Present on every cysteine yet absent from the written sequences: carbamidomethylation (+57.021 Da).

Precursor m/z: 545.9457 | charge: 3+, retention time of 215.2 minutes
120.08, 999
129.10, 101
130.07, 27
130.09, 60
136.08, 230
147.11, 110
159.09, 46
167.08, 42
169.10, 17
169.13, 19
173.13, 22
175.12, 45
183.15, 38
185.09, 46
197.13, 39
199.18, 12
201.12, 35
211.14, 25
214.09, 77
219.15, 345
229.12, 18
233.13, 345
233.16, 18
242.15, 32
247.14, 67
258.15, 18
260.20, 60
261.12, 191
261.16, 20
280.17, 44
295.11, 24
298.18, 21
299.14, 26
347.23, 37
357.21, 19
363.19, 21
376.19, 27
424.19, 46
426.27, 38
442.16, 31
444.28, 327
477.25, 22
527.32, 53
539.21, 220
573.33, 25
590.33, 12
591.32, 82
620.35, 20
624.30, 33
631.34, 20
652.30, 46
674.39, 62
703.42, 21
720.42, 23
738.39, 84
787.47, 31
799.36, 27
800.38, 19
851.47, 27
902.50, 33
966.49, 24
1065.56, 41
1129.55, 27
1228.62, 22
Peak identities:
147.11 → y1
260.20 → y2
347.23 → y3
444.28 → y4
591.32 → y5
738.39 → y6
851.47 → y7
966.49 → y8
1129.55 → y9
247.14 → b2
129.10 → y1-H2O
130.09 → y1-NH3
426.27 → y4-H2O
527.32 → y5-CH4SO
674.39 → y6-CH4SO
787.47 → y7-CH4SO
902.50 → y8-CH4SO
1065.56 → y9-CH4SO
1228.62 → y10-CH4SO
219.15 → a2
167.08 → int. PS-H2O
169.13 → int. VP-CO
173.13 → int. SL-CO
185.09 → int. PS
197.13 → int. VP
201.12 → int. SL
229.12 → int. DI
233.13 → int. PY-CO
233.16 → int. IF-CO
261.12 → int. PY
261.16 → int. IF
280.17 → int. PSL-H2O
295.11 → int. FM(+15.99)
298.18 → int. PSL
376.19 → int. DIF
424.19 → int. PYY
442.16 → int. YYD
539.21 → int. PYYD
652.30 → int. PYYDI
799.36 → int. PYYDIF
120.08 → F immonium
136.08 → Y immonium
First choice: FVPYYDIFM(+15.99)PSLK (prob. 0.50); else FVPYYDLFM(+15.99)PSLK (prob. 0.50)
Mass alone cannot separate the I and L versions.

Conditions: The sample derives from Homo sapiens. Enzyme: trypsin. Fragmentation: HCD.